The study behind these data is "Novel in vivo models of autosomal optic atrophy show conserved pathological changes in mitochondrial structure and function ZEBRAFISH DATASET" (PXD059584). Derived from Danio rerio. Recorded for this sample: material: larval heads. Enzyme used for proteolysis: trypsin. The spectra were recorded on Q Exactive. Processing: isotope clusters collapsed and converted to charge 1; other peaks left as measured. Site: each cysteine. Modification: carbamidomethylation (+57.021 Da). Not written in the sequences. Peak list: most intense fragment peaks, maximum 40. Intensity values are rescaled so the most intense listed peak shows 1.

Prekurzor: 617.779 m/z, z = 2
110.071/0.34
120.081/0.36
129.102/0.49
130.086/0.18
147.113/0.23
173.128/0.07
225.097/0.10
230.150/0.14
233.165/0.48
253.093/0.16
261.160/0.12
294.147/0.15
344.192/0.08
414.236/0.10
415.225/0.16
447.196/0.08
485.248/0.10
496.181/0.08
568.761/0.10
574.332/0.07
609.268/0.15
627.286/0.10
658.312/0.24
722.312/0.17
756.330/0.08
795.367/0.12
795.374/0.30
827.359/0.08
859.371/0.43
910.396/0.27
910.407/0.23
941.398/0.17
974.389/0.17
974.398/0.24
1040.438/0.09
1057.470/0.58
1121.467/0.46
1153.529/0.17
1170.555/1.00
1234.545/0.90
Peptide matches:
  IFDHNEANM[Oxidation]K: secure, 99%
Mods: oxidation on M9
Molecular formula: C52H79N15O18S
Calculated mass: 1233.5448 Da
Share of listed intensity explained: 72%
Cleavages seen: 9 of 9
Protein match: Apolipoprotein Bb, tandem duplicate 1 isoform X1 (apobb.1, A0A8M2B7H0)
Protein positions: 278-287
Protein's organism: Danio rerio
Observed mass: 1233.543 Da
Stretches of unproven order: none
Peak assignments:
110.071/0.34 "imm H"
120.081/0.36 "imm F"
129.102/0.49 "y1-H2O"
130.086/0.18 "y1-NH3"
147.113/0.23 "y1"
173.128/0.07 "unassigned"
225.097/0.10 "unassigned"
230.150/0.14 "y2-CH4SO"
233.165/0.48 "a2"
253.093/0.16 "unassigned"
261.160/0.12 "b2"
294.147/0.15 "y2"
344.192/0.08 "y3-CH4SO"
414.236/0.10 "unassigned"
415.225/0.16 "unassigned"
447.196/0.08 "unassigned"
485.248/0.10 "unassigned"
496.181/0.08 "int. DHNE"
568.761/0.10 "unassigned"
574.332/0.07 "unassigned"
609.268/0.15 "precursor-NH3^2"
627.286/0.10 "b5"
658.312/0.24 "y6-CH4SO"
722.312/0.17 "y6"
756.330/0.08 "b6"
795.367/0.12 "unassigned"
795.374/0.30 "y7-CH4SO"
827.359/0.08 "b7"
859.371/0.43 "y7"
910.396/0.27 "y8-CH4SO"
910.407/0.23 "unassigned"
941.398/0.17 "b8"
974.389/0.17 "unassigned"
974.398/0.24 "y8"
1040.438/0.09 "unassigned"
1057.470/0.58 "y9-CH4SO"
1121.467/0.46 "y9"
1153.529/0.17 "unassigned"
1170.555/1.00 "unassigned"
1234.545/0.90 "precursor"